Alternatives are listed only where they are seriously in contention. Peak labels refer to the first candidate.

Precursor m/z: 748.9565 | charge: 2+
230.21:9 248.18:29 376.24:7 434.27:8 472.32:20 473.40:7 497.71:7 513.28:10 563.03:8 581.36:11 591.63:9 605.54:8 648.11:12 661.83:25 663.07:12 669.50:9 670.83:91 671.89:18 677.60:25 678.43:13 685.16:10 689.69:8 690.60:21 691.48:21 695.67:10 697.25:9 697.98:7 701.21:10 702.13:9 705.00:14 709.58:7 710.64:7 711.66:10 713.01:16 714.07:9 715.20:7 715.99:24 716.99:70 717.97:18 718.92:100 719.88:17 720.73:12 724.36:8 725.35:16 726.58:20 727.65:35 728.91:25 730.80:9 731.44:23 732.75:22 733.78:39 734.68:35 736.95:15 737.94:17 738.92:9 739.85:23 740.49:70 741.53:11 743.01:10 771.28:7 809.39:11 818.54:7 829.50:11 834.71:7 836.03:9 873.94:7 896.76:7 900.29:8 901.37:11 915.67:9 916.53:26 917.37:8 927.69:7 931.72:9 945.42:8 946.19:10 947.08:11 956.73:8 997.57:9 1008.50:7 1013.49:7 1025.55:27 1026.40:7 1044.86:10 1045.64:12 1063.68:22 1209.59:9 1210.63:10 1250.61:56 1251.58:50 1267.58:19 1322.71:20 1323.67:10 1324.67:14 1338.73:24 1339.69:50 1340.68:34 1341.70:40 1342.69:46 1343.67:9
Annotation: 1025.55 b5; 916.53 y6; 739.85 prec-H2O++; 1063.68 y7; 1322.71 b8; 472.32 y4; 1045.64 y7-H2O; 581.36 b3; 829.50 y5; 1210.63 y8; 1323.67 b8 isotope; 1209.59 b7; 434.27 b2; 917.37 y6 isotope; 1008.50 b5-NH3; 473.40 y4 isotope; 1026.40 b5 isotope
Potential peptides:
#1 [TMT6plex]-GFFSK[TMT6plex]PSLR | high
Mods: a TMT 6/10/11-plex tag on the N-terminus and a TMT 6/10/11-plex tag on K5
Measured neutral mass: 1495.898 Da
Residues the ladder does not order: P6-S7

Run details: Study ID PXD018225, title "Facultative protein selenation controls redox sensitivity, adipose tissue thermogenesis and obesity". The sample derives from Mus musculus. The protein sample was treated with trypsin for digestion. How were the spectra acquired? On LTQ Orbitrap Velos, using CID. Expect fragment mass errors of up to 0.5 m/z.